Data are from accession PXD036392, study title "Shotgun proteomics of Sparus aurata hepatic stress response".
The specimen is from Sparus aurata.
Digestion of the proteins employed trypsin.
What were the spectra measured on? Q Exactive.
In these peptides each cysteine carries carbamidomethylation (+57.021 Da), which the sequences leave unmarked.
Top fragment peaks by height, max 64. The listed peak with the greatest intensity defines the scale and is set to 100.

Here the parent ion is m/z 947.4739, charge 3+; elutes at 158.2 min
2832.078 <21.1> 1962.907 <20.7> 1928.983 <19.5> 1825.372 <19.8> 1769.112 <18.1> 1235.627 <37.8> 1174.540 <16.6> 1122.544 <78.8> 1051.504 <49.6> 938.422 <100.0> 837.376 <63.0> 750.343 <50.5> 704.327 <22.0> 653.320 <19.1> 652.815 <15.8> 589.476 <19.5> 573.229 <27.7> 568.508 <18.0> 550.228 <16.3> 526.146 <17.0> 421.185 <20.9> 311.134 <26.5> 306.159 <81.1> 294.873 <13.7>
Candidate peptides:
* EAQFDITVASEIMAVLALTSSLEDMR (fairly high)
Mods: none | Precursor error: +0.5 ppm | Share of listed intensity explained: 72% | Bonds covered: 10 of 25 | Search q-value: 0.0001 | Protein: C-1-tetrahydrofolate synthase, cytoplasmic (MTHFD1, A0A671XDP8) | Species: Sparus aurata | Precursor neutral mass: 2839.400 Da
Peak labels:
938.42 → y8+
306.16 → y2+
1122.54 → y10+
837.38 → y7+
750.34 → y6+
1051.50 → y9+
1235.63 → y11+
573.23 → b5-H2O+
311.13 → b3-H2O+
704.33 → b6+
421.19 → y3+
550.23 → y4+